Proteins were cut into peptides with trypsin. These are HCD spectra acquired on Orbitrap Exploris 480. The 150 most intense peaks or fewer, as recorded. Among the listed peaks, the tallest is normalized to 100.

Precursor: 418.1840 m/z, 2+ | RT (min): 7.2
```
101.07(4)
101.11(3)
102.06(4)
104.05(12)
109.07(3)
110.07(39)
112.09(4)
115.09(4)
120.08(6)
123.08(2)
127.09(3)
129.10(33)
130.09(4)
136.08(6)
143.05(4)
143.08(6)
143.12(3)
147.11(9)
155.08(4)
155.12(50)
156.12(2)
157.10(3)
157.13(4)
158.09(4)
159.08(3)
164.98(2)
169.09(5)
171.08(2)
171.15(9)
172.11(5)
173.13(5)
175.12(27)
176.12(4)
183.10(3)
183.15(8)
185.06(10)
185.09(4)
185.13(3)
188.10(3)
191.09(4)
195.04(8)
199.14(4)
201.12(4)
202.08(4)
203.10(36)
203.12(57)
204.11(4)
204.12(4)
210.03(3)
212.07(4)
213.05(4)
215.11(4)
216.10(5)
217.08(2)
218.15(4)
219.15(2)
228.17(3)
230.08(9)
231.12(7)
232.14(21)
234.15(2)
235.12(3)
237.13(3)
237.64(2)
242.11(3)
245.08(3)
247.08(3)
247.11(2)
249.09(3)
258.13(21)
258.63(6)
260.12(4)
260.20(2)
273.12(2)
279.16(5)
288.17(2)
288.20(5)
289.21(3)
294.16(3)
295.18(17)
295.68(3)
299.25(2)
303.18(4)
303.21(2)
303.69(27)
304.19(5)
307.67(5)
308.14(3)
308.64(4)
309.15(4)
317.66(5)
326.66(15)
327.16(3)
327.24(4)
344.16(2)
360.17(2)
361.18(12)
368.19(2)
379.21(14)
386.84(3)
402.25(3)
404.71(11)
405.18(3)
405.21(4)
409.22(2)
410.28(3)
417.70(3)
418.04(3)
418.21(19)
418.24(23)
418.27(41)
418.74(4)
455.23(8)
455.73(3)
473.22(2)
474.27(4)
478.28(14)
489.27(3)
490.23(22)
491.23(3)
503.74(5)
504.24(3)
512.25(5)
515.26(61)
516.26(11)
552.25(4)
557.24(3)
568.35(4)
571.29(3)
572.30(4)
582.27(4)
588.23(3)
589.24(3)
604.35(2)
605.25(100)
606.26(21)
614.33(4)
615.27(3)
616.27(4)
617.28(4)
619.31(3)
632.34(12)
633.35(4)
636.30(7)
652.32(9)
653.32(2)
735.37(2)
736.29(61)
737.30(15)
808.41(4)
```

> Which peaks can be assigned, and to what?
175.12 = y1 +R, 232.14 = y2 +G, 361.18 = y3 +E, 490.23 = y4 +E, 605.25 = y5 +D, 736.29 = y6 +M, 231.12 = b2 +VM, 158.09 = y1-NH3, 215.11 = y2-NH3, 344.16 = y3-NH3, 588.23 = y5-NH3, 203.12 = a2, 102.06 = imm E, 104.05 = imm M, 112.09 = imm R-NH3, 176.12 = y1 13C, 204.12 = a2 13C, 491.23 = y4 13C, 606.26 = y5 13C, 737.30 = y6 13C

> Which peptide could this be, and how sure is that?
VMDEEGR (0.99)
Further peaks fit a co-eluting peptide: DNNTGVHPGEGR/3 at m/z 418.20, with 230.08 = b2, 418.21 = y4, 515.26 = y5, 652.32 = y6, 808.41 = y8